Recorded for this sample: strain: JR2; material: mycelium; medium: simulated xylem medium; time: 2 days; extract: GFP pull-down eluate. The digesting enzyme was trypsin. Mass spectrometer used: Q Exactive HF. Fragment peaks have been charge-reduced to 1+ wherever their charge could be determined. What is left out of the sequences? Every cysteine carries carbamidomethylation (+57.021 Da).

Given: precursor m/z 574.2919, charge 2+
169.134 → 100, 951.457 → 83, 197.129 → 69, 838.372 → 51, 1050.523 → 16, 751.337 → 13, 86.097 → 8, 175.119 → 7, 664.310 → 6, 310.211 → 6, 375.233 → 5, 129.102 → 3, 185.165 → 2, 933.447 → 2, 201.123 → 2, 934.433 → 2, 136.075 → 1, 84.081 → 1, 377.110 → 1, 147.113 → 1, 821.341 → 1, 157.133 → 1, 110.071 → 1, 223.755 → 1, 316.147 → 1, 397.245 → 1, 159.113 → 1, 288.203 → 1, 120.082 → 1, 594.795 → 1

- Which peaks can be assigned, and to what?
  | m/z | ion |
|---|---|
| 86.097 | immonium L/I |
| 169.134 | a2 |
| 175.119 | y1 |
| 197.129 | b2 |
| 201.123 | int. LS |
| 288.203 | y2 |
| 310.211 | b3 |
| 375.233 | y3 |
| 377.110 | int. SCE |
| 397.245 | b4 |
| 664.310 | y5 |
| 751.337 | y6 |
| 821.341 | y7-NH3 |
| 838.372 | y7 |
| 933.447 | y8-H2O |
| 934.433 | y8-NH3 |
| 951.457 | y8 |
| 1050.523 | y9 |

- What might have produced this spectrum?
  PVLSSCESIR
Conf.: secure